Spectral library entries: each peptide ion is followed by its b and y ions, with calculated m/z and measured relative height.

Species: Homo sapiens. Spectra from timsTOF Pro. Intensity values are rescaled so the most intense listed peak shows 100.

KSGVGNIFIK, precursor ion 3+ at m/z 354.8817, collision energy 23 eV
[260.197, 69%] y2+
[372.224, 53%] b4+
[407.265, 64%] y3+
[429.246, 67%] b5+
[520.349, 53%] y4+
[543.289, 100%] b6+

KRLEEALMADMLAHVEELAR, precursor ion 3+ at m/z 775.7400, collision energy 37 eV
[359.240, 24%] y3+
[364.208, 100%] b6++
[427.230, 84%] y7++
[462.749, 46%] y8++
[488.283, 90%] y4+
[527.330, 44%] b4+
[579.303, 62%] b10++
[584.811, 70%] y10++
[617.325, 54%] y5+
[644.823, 85%] b11++
[656.373, 33%] b5+
[677.843, 15%] y12++
[716.394, 64%] y6+
[727.410, 64%] b6+
[805.413, 59%] b14++
[835.424, 61%] y15++
[840.494, 58%] b7+
[853.453, 41%] y7+
[854.947, 26%] b15++
[919.469, 56%] b16++
[924.490, 40%] y8+
[971.534, 38%] b8+
[1037.574, 39%] y9+
[1157.598, 43%] b10+
[1288.639, 52%] b11+
[1354.678, 30%] y12+
[1401.723, 23%] b12+
[1472.760, 8%] b13+

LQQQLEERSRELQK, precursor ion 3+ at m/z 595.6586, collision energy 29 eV
[370.208, 80%] b3+
[587.812, 100%] y9++
[634.839, 40%] b10++
[708.384, 61%] y11++
[755.902, 71%] b12++
[772.413, 60%] y12++
[836.442, 66%] y13++
[1174.617, 23%] y9+

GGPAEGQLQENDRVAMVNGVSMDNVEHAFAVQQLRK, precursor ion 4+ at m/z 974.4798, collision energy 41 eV
[412.183, 37%] b5+
[469.204, 58%] b6+
[544.357, 37%] y4+
[597.263, 84%] b7+
[599.346, 64%] y10++
[672.415, 54%] y5+
[710.347, 52%] b8+
[761.866, 33%] b15++
[771.484, 26%] y6+
[827.386, 38%] b16++
[838.405, 14%] b9+
[842.521, 22%] y7+
[876.920, 58%] b17++
[893.457, 51%] y15++
[933.942, 39%] b18++
[936.973, 100%] y16++
[967.448, 31%] b10+
[989.589, 31%] y8+
[1011.987, 44%] b20++
[1015.018, 56%] y18++
[1060.626, 53%] y9+
[1072.039, 54%] y19++
[1121.573, 35%] y20++
[1187.094, 36%] y21++
[1196.518, 52%] b12+
[1222.612, 79%] y22++

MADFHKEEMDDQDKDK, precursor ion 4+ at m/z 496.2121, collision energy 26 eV
[318.112, 52%] b3+
[365.671, 100%] b6++
[494.713, 38%] b8++
[497.711, 81%] y8++
[505.262, 67%] y4+
[602.239, 42%] b5+
[633.320, 52%] y5+
[690.801, 89%] y11++
[730.334, 48%] b6+
[748.347, 57%] y6+
[759.330, 63%] y12++
[863.374, 43%] y7+
[994.415, 17%] y8+

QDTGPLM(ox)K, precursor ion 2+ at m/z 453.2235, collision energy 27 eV
[294.148, 57%] y2+
[504.285, 22%] y4+
[561.307, 100%] y5+
[662.354, 9%] y6+
[777.381, 34%] y7+

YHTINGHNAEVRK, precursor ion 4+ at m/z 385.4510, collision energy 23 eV
[301.130, 87%] b2+
[303.214, 83%] y2+
[402.177, 38%] b3+
[402.282, 72%] y3+
[427.236, 62%] y7++
[455.746, 57%] y8++
[469.217, 72%] b8++
[504.736, 74%] b9++
[512.768, 77%] y9++
[515.261, 47%] b4+
[531.325, 67%] y4+
[602.362, 32%] y5+
[686.326, 48%] b6+
[716.405, 100%] y6+
[853.464, 61%] y7+
[910.485, 38%] y8+
[1024.528, 38%] y9+

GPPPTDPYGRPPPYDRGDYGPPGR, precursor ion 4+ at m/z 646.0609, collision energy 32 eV
[252.134, 21%] b3+
[329.193, 6%] y3+
[349.187, 20%] b4+
[426.246, 19%] y4+
[483.267, 15%] y5+
[487.744, 56%] y9++
[565.262, 13%] b6+
[646.331, 64%] y6+
[662.314, 33%] b7+
[675.315, 11%] y12++
[723.842, 18%] y13++
[761.358, 24%] y7+
[772.368, 41%] y14++
[804.378, 100%] b15++
[818.379, 28%] y8+
[882.399, 20%] b9+
[882.429, 17%] b16++
[974.480, 9%] y9+
[1008.987, 27%] y18++
[1049.984, 26%] b19++
[1117.025, 20%] y20++
[1127.022, 17%] b21++
[1165.551, 32%] y21++

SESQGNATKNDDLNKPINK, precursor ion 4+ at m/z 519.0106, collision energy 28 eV
[217.082, 100%] b2+
[261.156, 42%] y2+
[471.274, 77%] y8++
[471.293, 47%] y4+
[599.388, 59%] y5+
[713.430, 72%] y6+
[821.431, 63%] y15++
[941.541, 46%] y8+
[1056.568, 48%] y9+